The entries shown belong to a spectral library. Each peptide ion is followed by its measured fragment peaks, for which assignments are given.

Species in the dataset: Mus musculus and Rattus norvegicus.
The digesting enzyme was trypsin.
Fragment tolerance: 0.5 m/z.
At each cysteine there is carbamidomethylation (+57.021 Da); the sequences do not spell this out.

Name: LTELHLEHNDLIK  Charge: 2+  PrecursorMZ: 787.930
251.15 6
326.12 5 b3-H2O
373.34 12 y3
430.30 4
487.05 5
488.31 4 y4
542.31 4
559.79 26 y9++
566.32 13 a5
576.31 8 b5-H2O
592.93 24
594.26 22 b5
601.91 100 b10++
609.22 6
616.28 21 y10++
626.60 4
635.54 9
644.29 29
649.54 21
658.34 75 b11++
662.46 6
671.70 10
679.40 7 a6
680.86 14 y11++
689.40 7 b6-H2O
697.23 4
700.80 5
705.91 12
707.41 22 b6
708.51 4 b6 M+1
714.79 27 b12++
721.45 4 y6-H2O
722.51 15 y12-H2O++ or y6-NH3
723.62 7
731.45 16 y12++
736.58 8
739.39 36 y6
740.51 6 y6 M+1
743.48 5
746.58 9
747.76 17
752.63 15
755.66 4
756.57 4
758.89 5
761.03 9
818.41 5 b7-H2O
835.55 6
836.47 19 b7
850.40 10 y7-H2O
859.37 8
868.45 50 y7
945.64 4
972.47 7
973.54 12 b8
981.55 65 y8
982.51 6 y8 M+1
1118.63 43 y9
1119.48 6 y9 M+1
1184.56 5 b10-H2O
1202.56 23 b10
1231.65 5 y10
1315.75 15 b11
1428.74 21 b12
Probability correct: 0.99